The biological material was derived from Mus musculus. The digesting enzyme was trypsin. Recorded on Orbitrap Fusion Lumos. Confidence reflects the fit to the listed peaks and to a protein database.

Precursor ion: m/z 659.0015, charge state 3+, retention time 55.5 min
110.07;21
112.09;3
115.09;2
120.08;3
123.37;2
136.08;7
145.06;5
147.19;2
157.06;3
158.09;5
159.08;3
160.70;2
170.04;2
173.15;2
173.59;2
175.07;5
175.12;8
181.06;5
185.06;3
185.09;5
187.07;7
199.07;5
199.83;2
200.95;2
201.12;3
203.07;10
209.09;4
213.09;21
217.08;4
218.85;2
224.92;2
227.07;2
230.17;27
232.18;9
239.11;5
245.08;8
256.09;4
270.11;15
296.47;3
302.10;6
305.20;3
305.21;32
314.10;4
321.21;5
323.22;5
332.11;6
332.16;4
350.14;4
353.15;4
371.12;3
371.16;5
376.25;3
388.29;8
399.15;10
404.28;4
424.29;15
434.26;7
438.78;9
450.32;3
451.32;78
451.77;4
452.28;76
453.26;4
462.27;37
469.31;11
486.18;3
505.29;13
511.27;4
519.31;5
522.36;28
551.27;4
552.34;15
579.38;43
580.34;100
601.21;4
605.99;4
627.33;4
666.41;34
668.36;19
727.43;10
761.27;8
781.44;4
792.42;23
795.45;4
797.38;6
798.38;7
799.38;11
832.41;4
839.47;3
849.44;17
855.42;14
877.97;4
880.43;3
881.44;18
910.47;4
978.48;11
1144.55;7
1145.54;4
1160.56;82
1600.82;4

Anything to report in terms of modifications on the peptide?
Yes. Mods: a TMTpro tag on the N-terminus and a TMTpro tag on K13.

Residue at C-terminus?
Lysine, K.

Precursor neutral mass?
Computed: 1973.983 Da. Method: (m/z − 1.00728) × 3.

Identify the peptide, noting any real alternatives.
{"[+304.2071]-FQPDGESDESGAK[+304.2071]": 0.99}

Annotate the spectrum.
mz,ion
580.34,b2
451.32,y1
452.28,b1
579.38,y3
666.41,y4
305.21,whole tag
522.36,y2
792.42,b4
213.09,int PD
849.44,b5
424.29,a1
552.34,a2
270.11,int PDG
978.48,b6
399.15,int PDGE
203.07,int SD
245.08,int DE
187.07,int GE
332.11,int ESD
302.10,int DGE
199.07,int ES-H2O
145.06,int SG
175.07,int SD-CO
185.09,int PD-CO
601.21,int PDGESD
314.10,int ESD-H2O
217.08,int ES
910.47,y6
795.45,y5
832.41,b5-NH3
486.18,int PDGES
185.06,int SD-H2O
159.08,int GE-CO
120.08,Imm-F
227.07,int DE-H2O

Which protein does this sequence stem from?
Pumilio homolog 3 (Pum3, Q8BKS9), residues 93 to 105.

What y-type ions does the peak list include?
y1, y2, y3, y4, y5 and y6.

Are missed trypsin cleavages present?
Missed sites: 0.